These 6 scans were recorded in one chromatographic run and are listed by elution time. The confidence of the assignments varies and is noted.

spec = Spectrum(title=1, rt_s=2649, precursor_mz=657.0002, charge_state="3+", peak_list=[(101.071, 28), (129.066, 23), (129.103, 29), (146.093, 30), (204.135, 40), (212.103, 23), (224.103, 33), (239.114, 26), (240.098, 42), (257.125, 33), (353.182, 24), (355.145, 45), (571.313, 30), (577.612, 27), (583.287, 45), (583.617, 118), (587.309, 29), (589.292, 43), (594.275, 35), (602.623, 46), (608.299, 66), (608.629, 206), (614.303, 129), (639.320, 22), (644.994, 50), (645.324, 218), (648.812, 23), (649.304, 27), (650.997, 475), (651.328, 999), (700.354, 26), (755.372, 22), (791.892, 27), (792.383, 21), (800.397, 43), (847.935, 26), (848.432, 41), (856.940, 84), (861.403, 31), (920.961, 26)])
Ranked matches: {"QQLAEEEARRPRGEDGK": "90%"}
Mods: none | Chemical formula: C79H133N29O30 | Precursor mass error: +0.7 ppm
Annotation: prec-NH3(3+) (651.328); prec-H2O(3+) (650.997); y15(2+) (856.940); y14(2+) (800.397); b2-NH3 (240.098); y15-NH3(2+) (848.432); y2 (204.135); b2 (257.125); y10(2+) (571.313); y1-H2O (129.103); a1 (101.071); y12(2+) (700.354); y16(2+) (920.961); b2-H2O (239.114); y15-H2O(2+) (847.935); b3-NH3 (353.182)

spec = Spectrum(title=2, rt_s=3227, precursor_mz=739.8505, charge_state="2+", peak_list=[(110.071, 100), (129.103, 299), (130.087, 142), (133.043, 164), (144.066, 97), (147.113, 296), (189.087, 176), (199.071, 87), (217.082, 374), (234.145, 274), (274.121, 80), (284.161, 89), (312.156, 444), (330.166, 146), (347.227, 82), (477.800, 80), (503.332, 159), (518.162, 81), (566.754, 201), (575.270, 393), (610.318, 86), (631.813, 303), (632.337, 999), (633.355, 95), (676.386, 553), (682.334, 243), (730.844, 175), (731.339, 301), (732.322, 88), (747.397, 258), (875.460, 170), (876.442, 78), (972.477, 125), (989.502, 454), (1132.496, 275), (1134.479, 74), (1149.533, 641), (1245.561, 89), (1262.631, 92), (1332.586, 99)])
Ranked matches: {"DTIC[Carbamidomethyl]NQDERISK": "99%"}
Mods: carbamidomethylation on C4 | Chemical formula: C58H99N19O24S | Precursor mass error: +2.3 ppm
Annotation: y9 (1149.533); y8 (989.502); b3-H2O (312.156); y9(2+) (575.270); b2 (217.082); y10(2+) (631.813); prec-NH3(2+) (731.339); y1-H2O (129.103); y1 (147.113); y9-NH3 (1132.496); y2 (234.145); y6 (747.397); y11(2+) (682.334); y9-NH3(2+) (566.754); a2 (189.087); prec-H2O(2+) (730.844); y7 (875.460); Imm-C(cam) (133.043); y4 (503.332); b3 (330.166); y1-NH3 (130.087); y8-NH3 (972.477); b11 (1332.586); b10 (1245.561); b2-H2O (199.071); y3 (347.227); IC[Carbamidomethyl] internal (274.121)

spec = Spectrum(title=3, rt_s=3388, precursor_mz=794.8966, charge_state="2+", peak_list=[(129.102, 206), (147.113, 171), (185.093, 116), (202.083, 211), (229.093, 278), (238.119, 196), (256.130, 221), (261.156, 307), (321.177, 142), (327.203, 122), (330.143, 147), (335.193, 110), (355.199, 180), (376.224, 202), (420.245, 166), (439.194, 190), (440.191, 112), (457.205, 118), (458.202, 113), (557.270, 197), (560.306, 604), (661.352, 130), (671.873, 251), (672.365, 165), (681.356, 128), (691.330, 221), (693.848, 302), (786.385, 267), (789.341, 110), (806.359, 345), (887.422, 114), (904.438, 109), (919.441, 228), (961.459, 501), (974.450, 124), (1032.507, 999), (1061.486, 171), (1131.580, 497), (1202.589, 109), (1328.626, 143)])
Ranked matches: {"NNTQVLINC[Carbamidomethyl]RN[Deamidated]NK": "50%", "NNTQVLIN[Deamidated]C[Carbamidomethyl]RNNK": "45%"}
The peaks do not settle the modification site.
Annotation under the best match: y8 (1032.507); y9 (1131.580); y6 (806.359); y2 (261.156); b2 (229.093); prec-NH3(2+) (786.385); y7 (919.441); y1-H2O (129.102); b5 (557.270); y1 (147.113); b3 (330.143); b11 (1328.626); b4 (458.202); b4-H2O (440.191); y6-NH3 (789.341)

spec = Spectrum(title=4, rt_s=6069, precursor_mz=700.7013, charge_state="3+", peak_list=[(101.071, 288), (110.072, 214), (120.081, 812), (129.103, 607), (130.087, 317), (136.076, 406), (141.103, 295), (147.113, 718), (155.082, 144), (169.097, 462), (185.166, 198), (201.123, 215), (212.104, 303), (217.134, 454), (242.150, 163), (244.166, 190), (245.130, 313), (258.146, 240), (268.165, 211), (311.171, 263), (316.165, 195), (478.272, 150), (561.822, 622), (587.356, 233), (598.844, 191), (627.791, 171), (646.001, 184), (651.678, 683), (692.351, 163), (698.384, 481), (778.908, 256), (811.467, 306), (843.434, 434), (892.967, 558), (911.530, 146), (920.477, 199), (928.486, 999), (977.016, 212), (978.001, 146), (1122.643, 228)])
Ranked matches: {"FPAVETRNNN[Deamidated]QQLAQLQK": "30%", "FPAVETRNNNQ[Deamidated]QLAQLQK": "20%", "FPAVETRN[Deamidated]NNQQLAQLQK": "15%", "FPAVETRNN[Deamidated]NQQLAQLQK": "15%"}
The peaks do not settle the modification site.
Annotation under the best match: y16(2+) (928.486); Imm-F (120.081); y1 (147.113); y17(3+) (651.678); y1-H2O (129.103); y15(2+) (892.967); PA internal (169.097); a2 (217.134); y14(2+) (843.434); y1-NH3 (130.087); b2 (245.130); y7-NH3 (811.467); PA-CO internal (141.103); Imm-Q (101.071); y13(2+) (778.908); y2-NH3 (258.146); y5 (587.356); y17(2+) (977.016); PAV internal (268.165); b3 (316.165); b11-H2O(2+) (627.791); QL internal (242.150)

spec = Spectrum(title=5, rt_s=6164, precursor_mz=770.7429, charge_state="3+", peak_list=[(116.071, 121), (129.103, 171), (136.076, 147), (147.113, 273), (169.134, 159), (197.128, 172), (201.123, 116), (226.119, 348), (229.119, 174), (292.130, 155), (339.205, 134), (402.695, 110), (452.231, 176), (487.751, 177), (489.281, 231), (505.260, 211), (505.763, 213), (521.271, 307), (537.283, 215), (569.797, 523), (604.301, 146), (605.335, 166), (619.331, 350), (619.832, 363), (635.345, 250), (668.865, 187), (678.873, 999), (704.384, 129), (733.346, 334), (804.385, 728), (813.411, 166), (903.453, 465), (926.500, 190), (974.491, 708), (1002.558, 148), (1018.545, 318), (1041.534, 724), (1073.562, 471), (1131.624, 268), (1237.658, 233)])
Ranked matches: {"VEAARLSAQDPVVAVAEDGREK": "99%"}
Mods: none | Chemical formula: C97H164N30O35 | Precursor mass error: +4.0 ppm
Annotation: y7 (804.385); b10 (1041.534); y9 (974.491); b11(2+) (569.797); y10 (1073.562); y8 (903.453); b12(2+) iso1 (619.832); b12(2+) (619.331); y6 (733.346); b10(2+) (521.271); y1 (147.113); y12(2+) (635.345); b12 (1237.658); y4 (489.281); y10(2+) (537.283); b9 (926.500); b13(2+) (668.865); y9(2+) (487.751); y8(2+) (452.231); b2 (229.119); PV internal (197.128); y1-H2O (129.103); PV-CO internal (169.134); y5 (604.301); b14(2+) (704.384); a2 (201.123); y7(2+) (402.695)

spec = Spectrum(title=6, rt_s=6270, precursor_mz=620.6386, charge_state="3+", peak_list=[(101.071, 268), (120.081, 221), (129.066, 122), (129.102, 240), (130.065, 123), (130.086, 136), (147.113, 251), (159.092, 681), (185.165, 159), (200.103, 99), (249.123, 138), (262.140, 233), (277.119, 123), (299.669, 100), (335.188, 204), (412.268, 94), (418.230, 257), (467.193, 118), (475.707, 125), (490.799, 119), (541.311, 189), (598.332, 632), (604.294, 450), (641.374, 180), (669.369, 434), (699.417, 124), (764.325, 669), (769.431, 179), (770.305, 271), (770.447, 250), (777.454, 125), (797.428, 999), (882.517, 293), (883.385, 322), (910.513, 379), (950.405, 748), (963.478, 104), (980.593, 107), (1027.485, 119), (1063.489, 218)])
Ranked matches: {"RALAEGAQIWC[Carbamidomethyl]GEGVDK": "99%"}
Mods: carbamidomethylation on C11 | Chemical formula: C79H126N24O26S | Precursor mass error: -3.0 ppm
Annotation: b8 (797.428); y8 (950.405); Imm-W (159.092); y7 (764.325); b6 (598.332); y6 (604.294); b7 (669.369); b9 (910.513); a9 (882.517); Imm-Q (101.071); y4 (418.230); y1 (147.113); y1-H2O (129.102); y2 (262.140); y9 (1063.489); b7(2+) (335.188); b5 (541.311); a7 (641.374); a8 (769.431); y1-NH3 (130.086); y8(2+) (475.707); GA internal (129.066); y8-NH3(2+) (467.193); b6(2+) (299.669); AQ internal (200.103); b4 (412.268)

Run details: The sample originates from Homo sapiens. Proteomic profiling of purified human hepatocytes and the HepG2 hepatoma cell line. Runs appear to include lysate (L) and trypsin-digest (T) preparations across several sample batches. Sample conditions: method: Q Exactive, LC-MS/MS. The digesting enzyme was trypsin. The spectra were recorded with HCD fragmentation.